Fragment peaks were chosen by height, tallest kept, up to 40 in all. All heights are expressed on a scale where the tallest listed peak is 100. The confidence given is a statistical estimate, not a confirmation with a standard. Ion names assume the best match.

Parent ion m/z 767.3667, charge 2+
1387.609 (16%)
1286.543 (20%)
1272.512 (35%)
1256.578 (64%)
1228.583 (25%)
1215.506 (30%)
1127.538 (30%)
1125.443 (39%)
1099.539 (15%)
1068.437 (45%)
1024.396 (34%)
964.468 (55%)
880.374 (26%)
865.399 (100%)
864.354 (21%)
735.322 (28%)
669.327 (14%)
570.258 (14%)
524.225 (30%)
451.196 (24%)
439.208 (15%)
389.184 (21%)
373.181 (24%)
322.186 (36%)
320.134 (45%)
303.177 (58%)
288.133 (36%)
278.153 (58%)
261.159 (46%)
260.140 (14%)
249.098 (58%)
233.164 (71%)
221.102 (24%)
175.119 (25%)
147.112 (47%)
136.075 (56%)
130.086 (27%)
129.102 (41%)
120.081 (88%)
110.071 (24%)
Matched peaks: y1-H2O 129.102 | y1-NH3 130.086 | immonium Y 136.075 | y1 147.112 | y2-H2O 260.140 | y2 278.153 | b3 373.181 | y3-H2O 389.184 | y4 570.258 | y5 669.327 | b7 865.399 | b8 964.468 | a9 1099.539 | b9 1127.538 | a10 1228.583 | b10 1256.578 | b11 1387.609
Peptide call: RTN(deam)YTIDVYEMK - 95%
Mods: deamidation on N3
Chemical formula: C67H104N16O23S
Calculated monoisotopic mass: 1532.7181 Da
Mass error: +0.5 ppm
Explained intensity: 42%
Bond coverage: 6 of 11
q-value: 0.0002
From protein: Glutamate receptor 3 (Gria3, Q9Z2W9)
Position in protein: 372-383
Taxon: Mus musculus
Measured neutral mass: 1532.719 Da
Order taken from the database: R1-N3, Y4-D7

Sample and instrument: Sample from Mus musculus. Sample conditions: genotype: wild type. The proteins were cleaved with trypsin. Which instrument and fragmentation? Q Exactive Plus and HCD.